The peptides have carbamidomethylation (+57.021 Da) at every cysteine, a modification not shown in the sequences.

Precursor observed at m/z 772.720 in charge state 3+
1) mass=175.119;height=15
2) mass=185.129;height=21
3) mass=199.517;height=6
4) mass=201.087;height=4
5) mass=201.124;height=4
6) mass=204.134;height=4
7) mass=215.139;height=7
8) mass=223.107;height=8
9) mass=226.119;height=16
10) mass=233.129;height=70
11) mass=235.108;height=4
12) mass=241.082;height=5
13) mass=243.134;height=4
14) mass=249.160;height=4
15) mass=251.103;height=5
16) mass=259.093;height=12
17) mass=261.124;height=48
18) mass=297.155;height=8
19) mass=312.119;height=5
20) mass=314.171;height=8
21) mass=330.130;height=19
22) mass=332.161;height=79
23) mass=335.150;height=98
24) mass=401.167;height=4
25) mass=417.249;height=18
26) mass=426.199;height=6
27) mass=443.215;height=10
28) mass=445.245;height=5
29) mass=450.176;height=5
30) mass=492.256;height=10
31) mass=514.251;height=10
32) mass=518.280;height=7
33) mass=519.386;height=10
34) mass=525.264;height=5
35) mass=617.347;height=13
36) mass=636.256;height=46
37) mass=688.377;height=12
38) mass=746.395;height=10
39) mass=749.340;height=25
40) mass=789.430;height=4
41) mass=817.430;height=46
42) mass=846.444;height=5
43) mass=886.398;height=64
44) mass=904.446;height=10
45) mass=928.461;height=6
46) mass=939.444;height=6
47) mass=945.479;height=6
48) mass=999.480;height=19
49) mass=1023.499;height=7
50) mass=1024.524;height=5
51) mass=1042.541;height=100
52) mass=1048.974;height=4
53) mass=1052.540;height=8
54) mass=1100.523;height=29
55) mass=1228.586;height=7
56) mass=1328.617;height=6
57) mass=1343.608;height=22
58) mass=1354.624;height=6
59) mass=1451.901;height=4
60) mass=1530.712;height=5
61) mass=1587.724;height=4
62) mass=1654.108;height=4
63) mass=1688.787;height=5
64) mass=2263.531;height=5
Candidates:
1) LAPYAITGSVDQTIHIWDCR	almost certain, 99%
Mods: only the fixed ones
Elemental formula: C103H158N28O31S
Calculated monoisotopic mass: 2315.1369 Da
Explained intensity: 44%
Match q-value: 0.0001
Neutral mass: 2315.138 Da
Residues the ladder does not order: L1-A2, P3-Y4, A5-V10
Ions assigned:
175.12	y_1
335.15	y_2
450.18	y_3
636.26	y_4
749.34	y_5
886.40	y_6
999.48	y_7
1100.52	y_8
1228.59	y_9
1343.61	y_10
185.13	b_2
445.25	b_4
417.25	a_4
332.16	internal-APY

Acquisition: Sample: Schistosoma mansoni. Sample conditions: material: esophageal fragment; time: adult, 45 days after mouse infection. The protease here was trypsin.